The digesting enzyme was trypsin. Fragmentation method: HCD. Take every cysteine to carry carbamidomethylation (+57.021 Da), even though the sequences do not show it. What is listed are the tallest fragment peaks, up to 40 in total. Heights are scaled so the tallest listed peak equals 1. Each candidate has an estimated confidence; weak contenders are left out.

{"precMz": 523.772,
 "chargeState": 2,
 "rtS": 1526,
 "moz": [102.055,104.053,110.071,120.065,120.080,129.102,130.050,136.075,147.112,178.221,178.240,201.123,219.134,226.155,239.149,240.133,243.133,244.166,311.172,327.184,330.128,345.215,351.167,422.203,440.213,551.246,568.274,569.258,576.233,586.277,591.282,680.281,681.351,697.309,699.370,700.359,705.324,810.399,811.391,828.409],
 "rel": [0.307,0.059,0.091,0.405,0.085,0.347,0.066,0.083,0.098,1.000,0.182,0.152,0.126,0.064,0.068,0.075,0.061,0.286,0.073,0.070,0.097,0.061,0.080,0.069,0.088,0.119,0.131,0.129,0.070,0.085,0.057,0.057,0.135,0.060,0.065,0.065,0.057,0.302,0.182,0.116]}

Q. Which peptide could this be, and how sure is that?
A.
#1 QKAEEIEVT | 0.99

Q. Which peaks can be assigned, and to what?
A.
y1: 120.065
y1-18: 102.055
b7-18: 810.399
b7-17: 811.391
y2-18: 201.123
b6-18: 681.351
b5-18: 568.274
b5-17: 569.258
y2: 219.134
b7: 828.409
int. AEE: 330.128
b4-17: 440.213
b5: 586.277
b2-17: 240.133
b3-17: 311.172
b2-18: 239.149
b6: 699.370
int. EI: 243.133

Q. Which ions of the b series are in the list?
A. b5, b6 and b7.

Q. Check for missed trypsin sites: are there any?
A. 1 missed, following K2.